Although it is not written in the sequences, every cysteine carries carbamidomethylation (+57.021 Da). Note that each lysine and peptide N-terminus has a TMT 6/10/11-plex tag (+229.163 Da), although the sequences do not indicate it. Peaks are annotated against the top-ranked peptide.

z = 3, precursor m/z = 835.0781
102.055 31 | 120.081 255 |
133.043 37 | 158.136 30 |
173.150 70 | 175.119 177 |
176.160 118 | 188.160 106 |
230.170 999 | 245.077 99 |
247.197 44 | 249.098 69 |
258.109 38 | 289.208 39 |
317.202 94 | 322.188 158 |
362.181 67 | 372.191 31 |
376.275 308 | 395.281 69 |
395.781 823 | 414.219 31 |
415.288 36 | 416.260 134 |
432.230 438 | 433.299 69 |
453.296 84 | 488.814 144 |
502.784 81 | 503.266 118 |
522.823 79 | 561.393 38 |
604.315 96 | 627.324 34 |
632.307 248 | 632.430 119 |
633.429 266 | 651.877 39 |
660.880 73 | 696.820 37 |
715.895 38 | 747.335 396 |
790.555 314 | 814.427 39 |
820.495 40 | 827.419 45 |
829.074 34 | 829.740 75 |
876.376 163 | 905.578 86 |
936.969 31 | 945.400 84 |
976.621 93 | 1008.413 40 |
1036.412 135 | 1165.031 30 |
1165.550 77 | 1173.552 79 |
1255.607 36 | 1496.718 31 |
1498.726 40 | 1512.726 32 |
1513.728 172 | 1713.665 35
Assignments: [(376.28, "y1 +K"), (790.56, "y3 +GK"), (395.78, "y3++"), (905.58, "y4 +D"), (453.30, "y4++"), (976.62, "y5 +A"), (488.81, "y5++"), (660.88, "y8++ +SQE"), (814.43, "y10++ +CF"), (317.20, "b1 +S"), (432.23, "b2 +D"), (503.27, "b3 +A"), (632.31, "b4 +E"), (747.34, "b5 +D"), (876.38, "b6 +E"), (1036.41, "b7 +C"), (1713.67, "b13"), (651.88, "y8-H2O++"), (414.22, "b2-H2O"), (289.21, "a1"), (604.32, "a4"), (1008.41, "a7"), (829.07, "parent-H2O+++"), (245.08, "internal ED"), (258.11, "internal QE"), (415.29, "internal GK"), (102.06, "imm(E)"), (120.08, "imm(F)"), (133.04, "imm(C(cam))"), (230.17, "intact tag")]
Top hit: SDAEDECFSQEADGKK, probability 98%
Error: -1.1 ppm | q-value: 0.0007 | Protein match: Phosphatidylinositol 4-kinase alpha (Pi4ka, E9Q3L2) | Residues: 1829-1844 | Measured neutral mass: 2502.212 Da

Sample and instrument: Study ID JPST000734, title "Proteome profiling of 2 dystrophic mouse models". This sample is of Mus musculus origin. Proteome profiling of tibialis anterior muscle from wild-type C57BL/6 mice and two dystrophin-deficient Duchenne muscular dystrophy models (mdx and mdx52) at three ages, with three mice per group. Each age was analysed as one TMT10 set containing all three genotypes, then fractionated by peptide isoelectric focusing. Conditions of this sample: strain: C57BL/6 background; material: tibialis anterior muscle; health: mixed: healthy and Duchenne muscular dystrophy models; time: 80 weeks of age; multiplexed genotypes: wild type, mdx, mdx52 (3 mice each); fraction: IEF fraction 19. Peptides were produced with trypsin as the protease. MS instrument: Q Exactive | fragmentation: HCD.